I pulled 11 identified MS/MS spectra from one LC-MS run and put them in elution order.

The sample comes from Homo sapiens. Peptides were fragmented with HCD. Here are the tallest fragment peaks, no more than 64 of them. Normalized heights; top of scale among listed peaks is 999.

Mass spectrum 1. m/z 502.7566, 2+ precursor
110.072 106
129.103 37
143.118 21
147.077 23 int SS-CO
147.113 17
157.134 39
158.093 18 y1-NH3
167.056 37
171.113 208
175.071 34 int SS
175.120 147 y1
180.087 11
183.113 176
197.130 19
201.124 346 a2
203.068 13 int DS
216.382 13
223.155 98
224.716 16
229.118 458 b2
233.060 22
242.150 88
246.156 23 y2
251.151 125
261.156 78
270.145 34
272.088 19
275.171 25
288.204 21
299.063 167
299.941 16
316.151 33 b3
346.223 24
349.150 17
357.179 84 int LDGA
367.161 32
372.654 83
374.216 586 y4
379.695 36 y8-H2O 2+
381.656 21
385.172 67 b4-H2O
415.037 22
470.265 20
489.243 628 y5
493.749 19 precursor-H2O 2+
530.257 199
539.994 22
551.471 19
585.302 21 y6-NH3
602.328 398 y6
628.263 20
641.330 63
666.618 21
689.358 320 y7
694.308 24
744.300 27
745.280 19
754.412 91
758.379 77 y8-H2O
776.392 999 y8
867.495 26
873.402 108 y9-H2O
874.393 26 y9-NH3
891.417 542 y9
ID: LDSSLDGAAR [confident, 99%]
Modified residues: none
Observed mass: 1003.499 Da

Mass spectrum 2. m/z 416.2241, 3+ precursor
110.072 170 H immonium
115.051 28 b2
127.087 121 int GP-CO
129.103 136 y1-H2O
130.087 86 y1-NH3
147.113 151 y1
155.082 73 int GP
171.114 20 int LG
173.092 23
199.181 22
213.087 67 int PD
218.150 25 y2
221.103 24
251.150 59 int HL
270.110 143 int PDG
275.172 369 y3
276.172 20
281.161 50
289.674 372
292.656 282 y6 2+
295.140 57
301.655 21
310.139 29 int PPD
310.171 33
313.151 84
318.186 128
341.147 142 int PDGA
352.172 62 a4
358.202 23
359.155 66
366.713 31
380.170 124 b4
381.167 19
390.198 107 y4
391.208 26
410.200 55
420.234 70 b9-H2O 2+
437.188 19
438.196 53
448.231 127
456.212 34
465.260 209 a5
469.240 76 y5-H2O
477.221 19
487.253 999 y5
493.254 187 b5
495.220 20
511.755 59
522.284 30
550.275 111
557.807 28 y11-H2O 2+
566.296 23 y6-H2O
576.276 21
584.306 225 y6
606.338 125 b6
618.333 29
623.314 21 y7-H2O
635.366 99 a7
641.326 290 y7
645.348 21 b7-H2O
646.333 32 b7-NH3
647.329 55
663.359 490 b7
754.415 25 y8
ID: GGQHLLGPPDGAK [confident, 99%]
Modified residues: none
Observed mass: 1245.650 Da

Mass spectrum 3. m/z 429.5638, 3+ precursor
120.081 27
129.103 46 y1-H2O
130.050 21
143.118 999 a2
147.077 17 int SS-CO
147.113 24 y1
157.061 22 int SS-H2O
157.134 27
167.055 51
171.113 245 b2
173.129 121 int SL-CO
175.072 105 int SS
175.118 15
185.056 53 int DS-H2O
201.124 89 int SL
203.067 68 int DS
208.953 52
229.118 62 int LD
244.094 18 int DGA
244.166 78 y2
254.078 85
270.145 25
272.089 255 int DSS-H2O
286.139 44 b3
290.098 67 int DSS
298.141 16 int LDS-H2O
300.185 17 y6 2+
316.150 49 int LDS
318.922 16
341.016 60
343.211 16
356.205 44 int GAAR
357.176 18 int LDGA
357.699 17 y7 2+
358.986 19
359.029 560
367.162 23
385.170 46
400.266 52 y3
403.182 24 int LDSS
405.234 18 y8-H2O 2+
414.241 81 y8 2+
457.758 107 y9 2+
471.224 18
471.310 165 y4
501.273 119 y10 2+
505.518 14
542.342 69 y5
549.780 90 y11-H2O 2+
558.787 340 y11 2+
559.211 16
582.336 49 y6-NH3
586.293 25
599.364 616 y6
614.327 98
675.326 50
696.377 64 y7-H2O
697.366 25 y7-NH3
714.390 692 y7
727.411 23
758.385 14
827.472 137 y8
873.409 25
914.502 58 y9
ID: GLDSSLDGAARPK [confident, 99%]
Modified residues: none
Observed mass: 1285.670 Da

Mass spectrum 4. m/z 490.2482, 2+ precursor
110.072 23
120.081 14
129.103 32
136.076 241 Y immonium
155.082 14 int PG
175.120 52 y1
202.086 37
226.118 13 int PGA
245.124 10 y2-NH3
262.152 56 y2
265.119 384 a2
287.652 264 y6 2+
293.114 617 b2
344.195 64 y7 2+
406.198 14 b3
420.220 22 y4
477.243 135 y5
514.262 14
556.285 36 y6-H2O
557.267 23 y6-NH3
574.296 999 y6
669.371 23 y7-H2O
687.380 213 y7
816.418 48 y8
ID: YELPGASSR [confident, 99%]
Modified residues: none
Observed mass: 978.482 Da

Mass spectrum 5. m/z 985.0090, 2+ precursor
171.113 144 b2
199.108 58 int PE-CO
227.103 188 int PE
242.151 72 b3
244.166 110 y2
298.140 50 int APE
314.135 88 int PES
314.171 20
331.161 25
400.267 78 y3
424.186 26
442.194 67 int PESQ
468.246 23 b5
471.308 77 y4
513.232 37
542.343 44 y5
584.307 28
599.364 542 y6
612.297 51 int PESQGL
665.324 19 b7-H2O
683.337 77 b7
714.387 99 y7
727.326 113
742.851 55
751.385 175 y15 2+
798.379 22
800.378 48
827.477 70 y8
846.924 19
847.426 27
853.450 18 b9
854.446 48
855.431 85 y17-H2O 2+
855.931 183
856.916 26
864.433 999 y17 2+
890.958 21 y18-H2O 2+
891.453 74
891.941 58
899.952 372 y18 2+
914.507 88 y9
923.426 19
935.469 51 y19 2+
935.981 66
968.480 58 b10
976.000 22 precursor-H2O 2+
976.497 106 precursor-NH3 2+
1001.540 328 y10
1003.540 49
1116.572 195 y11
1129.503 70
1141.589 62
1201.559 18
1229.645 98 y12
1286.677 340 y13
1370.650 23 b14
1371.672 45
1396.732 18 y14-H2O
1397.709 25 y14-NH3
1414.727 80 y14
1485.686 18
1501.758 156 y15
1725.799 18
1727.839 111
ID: VAAPESQGLDSSLDGAARPK [confident, 99%]
Modified residues: none
Observed mass: 1968.003 Da

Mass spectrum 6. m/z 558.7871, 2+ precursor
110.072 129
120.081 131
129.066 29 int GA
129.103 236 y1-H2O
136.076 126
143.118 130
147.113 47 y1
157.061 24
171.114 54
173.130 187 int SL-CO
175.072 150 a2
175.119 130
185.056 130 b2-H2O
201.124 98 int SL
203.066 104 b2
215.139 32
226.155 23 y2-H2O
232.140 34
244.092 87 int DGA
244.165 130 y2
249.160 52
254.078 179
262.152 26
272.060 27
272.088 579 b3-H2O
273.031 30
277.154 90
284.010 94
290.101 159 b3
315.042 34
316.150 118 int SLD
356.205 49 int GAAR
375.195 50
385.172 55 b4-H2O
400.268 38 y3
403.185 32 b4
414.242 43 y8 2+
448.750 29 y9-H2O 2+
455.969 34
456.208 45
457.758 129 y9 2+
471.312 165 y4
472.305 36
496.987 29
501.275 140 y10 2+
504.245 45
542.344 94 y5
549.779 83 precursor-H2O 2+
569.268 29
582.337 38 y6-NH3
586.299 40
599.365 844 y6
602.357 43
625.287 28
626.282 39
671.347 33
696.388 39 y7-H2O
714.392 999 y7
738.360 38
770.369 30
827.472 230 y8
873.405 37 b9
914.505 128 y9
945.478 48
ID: DSSLDGAARPK [confident, 99%]
Modified residues: none
Observed mass: 1115.560 Da

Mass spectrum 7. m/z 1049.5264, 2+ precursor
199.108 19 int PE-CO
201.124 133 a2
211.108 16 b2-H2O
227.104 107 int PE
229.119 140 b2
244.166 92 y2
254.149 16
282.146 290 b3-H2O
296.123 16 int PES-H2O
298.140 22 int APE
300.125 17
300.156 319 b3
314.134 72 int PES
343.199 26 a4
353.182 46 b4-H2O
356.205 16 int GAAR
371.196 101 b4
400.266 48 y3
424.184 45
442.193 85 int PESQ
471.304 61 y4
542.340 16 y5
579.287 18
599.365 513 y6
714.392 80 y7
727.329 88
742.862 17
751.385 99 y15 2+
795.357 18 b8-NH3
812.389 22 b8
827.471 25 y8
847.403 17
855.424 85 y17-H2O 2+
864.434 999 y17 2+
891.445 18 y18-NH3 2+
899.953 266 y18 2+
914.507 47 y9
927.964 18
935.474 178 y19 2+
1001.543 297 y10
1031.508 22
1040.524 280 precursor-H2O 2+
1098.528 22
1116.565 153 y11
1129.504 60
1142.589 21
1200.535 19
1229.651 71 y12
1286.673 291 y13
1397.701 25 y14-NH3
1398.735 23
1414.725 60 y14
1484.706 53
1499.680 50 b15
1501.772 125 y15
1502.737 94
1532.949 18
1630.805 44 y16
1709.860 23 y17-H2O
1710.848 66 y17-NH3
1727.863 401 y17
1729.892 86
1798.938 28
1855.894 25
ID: EVAAPESQGLDSSLDGAARPK [confident, 99%]
Modified residues: none
Observed mass: 2097.038 Da

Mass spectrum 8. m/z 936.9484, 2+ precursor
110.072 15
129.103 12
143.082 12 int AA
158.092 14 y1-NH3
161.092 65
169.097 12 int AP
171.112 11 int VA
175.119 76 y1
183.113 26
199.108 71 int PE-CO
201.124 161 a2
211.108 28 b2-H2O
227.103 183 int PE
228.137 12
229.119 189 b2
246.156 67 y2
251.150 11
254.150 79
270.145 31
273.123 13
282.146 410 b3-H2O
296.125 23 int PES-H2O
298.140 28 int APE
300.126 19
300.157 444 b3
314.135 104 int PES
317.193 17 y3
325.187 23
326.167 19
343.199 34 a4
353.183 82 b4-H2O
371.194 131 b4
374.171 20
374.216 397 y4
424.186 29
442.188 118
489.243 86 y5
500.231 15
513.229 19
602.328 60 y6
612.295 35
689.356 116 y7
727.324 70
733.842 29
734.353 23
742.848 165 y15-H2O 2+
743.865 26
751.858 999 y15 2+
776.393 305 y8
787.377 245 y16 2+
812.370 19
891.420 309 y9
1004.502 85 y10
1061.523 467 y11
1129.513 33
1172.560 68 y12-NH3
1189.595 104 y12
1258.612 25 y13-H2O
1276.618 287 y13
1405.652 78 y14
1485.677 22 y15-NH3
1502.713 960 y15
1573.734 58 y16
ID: EVAAPESQGLDSSLDGAAR [fairly confident, 90%]
Modified residues: none
Observed mass: 1871.882 Da

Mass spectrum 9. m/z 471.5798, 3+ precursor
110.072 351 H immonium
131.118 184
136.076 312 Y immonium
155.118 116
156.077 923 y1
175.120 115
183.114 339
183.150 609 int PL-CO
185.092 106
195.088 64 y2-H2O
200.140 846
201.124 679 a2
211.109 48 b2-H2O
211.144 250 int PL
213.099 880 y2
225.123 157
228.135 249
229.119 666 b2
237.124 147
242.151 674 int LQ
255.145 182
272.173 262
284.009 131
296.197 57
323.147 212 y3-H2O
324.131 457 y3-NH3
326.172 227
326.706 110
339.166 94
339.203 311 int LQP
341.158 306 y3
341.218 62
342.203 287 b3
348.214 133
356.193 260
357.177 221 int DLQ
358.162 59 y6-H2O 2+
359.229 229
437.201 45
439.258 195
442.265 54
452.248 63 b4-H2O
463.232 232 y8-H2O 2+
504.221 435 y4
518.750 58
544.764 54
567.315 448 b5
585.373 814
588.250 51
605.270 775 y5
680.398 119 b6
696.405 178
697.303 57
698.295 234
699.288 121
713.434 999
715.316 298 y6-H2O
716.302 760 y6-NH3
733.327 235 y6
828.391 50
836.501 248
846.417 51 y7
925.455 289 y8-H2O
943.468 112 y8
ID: LDLQPLQTYQGH [confident, 99%]
Modified residues: none
Observed mass: 1411.718 Da

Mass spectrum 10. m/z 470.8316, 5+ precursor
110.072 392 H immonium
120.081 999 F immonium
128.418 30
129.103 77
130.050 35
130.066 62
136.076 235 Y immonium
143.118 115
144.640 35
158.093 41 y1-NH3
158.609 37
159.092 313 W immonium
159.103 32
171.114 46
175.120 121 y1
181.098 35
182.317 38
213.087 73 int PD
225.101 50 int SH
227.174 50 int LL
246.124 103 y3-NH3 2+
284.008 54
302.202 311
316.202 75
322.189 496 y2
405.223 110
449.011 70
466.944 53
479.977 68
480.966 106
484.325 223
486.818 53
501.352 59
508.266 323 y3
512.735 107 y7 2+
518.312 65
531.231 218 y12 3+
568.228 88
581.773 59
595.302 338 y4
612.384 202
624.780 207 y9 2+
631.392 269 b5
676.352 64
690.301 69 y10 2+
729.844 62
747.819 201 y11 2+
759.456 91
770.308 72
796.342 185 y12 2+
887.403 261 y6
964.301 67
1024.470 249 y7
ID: [+42.0106]-FSKLLQPDMSHHYESWFR [confident, 99%]
Modified residues: acetylation on the N-terminus
Observed mass: 2349.122 Da

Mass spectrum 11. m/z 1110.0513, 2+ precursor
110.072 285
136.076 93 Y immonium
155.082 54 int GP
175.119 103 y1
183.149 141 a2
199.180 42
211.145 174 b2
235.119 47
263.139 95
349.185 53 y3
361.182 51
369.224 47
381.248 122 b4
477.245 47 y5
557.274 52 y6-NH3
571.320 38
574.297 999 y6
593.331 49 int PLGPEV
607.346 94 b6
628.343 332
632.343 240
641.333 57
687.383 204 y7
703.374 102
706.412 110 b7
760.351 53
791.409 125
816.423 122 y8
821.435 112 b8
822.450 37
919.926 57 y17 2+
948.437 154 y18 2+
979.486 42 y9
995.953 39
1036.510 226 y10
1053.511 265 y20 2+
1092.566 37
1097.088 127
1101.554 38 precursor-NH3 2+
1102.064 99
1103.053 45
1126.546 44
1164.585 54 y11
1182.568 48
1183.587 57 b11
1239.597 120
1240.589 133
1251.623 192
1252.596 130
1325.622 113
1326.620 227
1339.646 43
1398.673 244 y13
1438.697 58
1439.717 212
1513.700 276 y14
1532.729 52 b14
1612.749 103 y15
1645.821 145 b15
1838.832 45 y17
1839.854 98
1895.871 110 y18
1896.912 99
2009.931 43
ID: LPLGPEVDFSQGYELPGASSR [fairly confident, 90%]
Modified residues: none
Observed mass: 2218.088 Da